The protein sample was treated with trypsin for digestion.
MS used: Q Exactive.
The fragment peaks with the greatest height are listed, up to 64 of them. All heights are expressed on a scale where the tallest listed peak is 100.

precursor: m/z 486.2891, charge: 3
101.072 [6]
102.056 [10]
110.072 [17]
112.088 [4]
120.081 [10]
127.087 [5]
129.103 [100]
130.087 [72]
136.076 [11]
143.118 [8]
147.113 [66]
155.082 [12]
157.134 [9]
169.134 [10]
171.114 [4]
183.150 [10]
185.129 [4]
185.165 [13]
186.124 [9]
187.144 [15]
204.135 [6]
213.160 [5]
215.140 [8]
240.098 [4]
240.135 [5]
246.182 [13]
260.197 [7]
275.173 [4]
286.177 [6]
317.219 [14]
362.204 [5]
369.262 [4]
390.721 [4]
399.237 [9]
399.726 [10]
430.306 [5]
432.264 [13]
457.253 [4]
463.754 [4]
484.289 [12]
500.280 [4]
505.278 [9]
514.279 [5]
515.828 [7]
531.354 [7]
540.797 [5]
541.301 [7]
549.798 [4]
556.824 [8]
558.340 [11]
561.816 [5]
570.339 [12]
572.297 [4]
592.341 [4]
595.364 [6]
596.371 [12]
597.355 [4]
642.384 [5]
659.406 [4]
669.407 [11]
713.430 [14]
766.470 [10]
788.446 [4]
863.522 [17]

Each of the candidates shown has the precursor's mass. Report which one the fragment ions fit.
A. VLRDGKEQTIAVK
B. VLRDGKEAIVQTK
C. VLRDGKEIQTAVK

A - VLRDGKEQTIAVK.

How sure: 99%
Peak annotations: 101.07 [immonium Q], 102.06 [immonium E], 112.09 [immonium R-NH3], 129.10 [y1-H2O+], 130.09 [y1-NH3+], 147.11 [y1+], 185.17 [a2+], 213.16 [b2+], 246.18 [y2+], 286.18 [internal TIA], 317.22 [y3+], 369.26 [b3+], 390.72 [b7-H2O++], 399.73 [b7++], 430.31 [y4+], 457.25 [internal RDGK], 463.75 [b8++], 484.29 [b4+], 505.28 [b9-H2O++], 514.28 [b9++], 531.35 [y5+], 541.30 [b5+], 561.82 [b10-H2O++], 642.38 [y6-NH3+], 659.41 [y6+], 669.41 [b6+], 788.45 [y7+]